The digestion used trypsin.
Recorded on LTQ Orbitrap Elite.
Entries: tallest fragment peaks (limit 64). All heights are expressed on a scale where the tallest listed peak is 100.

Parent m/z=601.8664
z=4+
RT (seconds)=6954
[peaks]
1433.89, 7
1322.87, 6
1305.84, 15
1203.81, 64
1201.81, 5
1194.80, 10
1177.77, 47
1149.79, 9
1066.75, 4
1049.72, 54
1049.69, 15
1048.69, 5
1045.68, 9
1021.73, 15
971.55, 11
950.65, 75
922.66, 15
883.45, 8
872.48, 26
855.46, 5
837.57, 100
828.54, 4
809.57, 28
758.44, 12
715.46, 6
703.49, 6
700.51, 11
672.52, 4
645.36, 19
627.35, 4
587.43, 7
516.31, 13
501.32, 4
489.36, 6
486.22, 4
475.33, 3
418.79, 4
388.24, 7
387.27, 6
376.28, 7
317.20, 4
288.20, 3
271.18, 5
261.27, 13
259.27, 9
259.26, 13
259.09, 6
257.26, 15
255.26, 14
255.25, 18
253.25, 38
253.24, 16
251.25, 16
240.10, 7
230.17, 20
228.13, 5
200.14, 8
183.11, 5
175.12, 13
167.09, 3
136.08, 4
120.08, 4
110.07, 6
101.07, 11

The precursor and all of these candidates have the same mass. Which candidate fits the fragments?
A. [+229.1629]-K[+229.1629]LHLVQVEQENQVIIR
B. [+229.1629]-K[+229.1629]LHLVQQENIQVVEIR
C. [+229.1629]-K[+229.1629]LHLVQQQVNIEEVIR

C, that is, [+229.1629]-K[+229.1629]LHLVQQQVNIEEVIR.

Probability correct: 99%
Peak assignments: 175.12 y1; 288.20 y2; 387.27 y3; 516.31 y4; 645.36 y5; 758.44 y6; 872.48 y7; 971.55 y8; 587.43 b1; 700.51 b2; 837.57 b3; 950.65 b4; 1049.72 b5; 1305.84 b7; 1433.89 b8; 271.18 y2-NH3; 627.35 y5-H2O; 855.46 y7-NH3; 672.52 a2; 809.57 a3; 922.66 a4; 1021.73 a5; 200.14 internal VQ-CO; 228.13 internal VQ; 259.09 internal EE; 486.22 internal NIEE; 101.07 imm. Q; 110.07 imm. H; 230.17 cleaved tag